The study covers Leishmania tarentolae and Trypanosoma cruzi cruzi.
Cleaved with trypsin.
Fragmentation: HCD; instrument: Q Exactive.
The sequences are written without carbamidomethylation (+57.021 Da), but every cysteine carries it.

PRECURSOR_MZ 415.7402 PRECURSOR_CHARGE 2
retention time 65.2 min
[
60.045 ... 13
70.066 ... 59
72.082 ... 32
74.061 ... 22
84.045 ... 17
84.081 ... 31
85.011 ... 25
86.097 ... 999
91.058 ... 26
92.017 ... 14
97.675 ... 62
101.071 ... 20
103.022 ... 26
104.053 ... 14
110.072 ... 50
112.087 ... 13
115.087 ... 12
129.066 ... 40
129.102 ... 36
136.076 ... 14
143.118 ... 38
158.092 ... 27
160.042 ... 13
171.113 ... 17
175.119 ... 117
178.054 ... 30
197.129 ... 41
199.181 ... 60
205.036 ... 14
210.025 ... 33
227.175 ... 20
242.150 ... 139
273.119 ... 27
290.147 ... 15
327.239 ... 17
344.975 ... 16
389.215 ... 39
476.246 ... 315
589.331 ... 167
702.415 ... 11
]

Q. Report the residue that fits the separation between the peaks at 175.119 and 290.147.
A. Observed 115.028, residue mass 115.027, matched to aspartate (D).

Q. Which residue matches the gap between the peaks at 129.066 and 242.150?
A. A difference of 113.084 is observed; it matches leucine or isoleucine (L/I), residue mass 113.084.

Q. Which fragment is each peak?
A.
86.10,immonium L/I
476.25,y4
589.33,y5
242.15,b3
175.12,y1
199.18,LL-CO internal
129.07,b2
389.22,y3
143.12,GL-CO internal
72.08,immonium V
158.09,y1-NH3
273.12,y2-NH3
227.18,LL internal
101.07,a2
171.11,GL internal
290.15,y2
60.05,immonium S
112.09,immonium R-NH3
702.42,y6

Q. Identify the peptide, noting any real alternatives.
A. AGLLSVDR (secure)

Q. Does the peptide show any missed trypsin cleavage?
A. Count: 0.